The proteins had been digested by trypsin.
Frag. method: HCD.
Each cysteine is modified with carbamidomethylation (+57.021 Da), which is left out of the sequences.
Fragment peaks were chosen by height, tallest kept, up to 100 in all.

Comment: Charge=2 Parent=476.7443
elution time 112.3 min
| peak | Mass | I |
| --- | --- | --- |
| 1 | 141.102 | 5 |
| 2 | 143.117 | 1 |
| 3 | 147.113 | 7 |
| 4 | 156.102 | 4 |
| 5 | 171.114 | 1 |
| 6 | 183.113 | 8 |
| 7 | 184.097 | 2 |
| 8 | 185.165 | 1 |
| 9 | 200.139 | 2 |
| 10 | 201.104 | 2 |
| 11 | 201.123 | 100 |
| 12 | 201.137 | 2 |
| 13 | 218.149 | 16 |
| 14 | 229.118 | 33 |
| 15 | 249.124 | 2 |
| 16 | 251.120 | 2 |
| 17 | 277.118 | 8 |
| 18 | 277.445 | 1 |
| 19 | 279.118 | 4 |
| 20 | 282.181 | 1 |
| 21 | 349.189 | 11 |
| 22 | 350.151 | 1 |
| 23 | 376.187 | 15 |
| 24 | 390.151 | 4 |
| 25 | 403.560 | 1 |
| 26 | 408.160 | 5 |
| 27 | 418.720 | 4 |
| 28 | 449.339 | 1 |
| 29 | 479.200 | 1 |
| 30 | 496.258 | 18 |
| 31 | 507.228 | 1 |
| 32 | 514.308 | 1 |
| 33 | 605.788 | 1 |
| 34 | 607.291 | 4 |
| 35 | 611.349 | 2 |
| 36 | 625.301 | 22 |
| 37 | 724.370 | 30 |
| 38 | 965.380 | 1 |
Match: DLVEFMAK (0.99)
Molecular formula: C43H69N9O13S | Monoisotopic mass: 951.4736 Da | Protein: RNA-binding protein KhpA (khpA, A0A150WDU6) | Protein positions: 6-13 | Protein's organism: Bdellovibrio bacteriovorus | Neutral mass: 951.474 Da | Residues the ladder does not order: D1-L2
Marked peaks: 147.113 y1, 200.139 y2-H2O, 201.123 a2, 218.149 y2, 229.118 b2, 249.124 int EF-CO, 251.120 int FM-CO, 277.118 int EF, 279.118 int FM, 349.189 y3, 350.151 int FMA, 376.187 int VEF, 390.151 int EFM-H2O, 408.160 int EFM, 496.258 y4, 507.228 int VEFM, 607.291 y5-H2O, 625.301 y5, 724.370 y6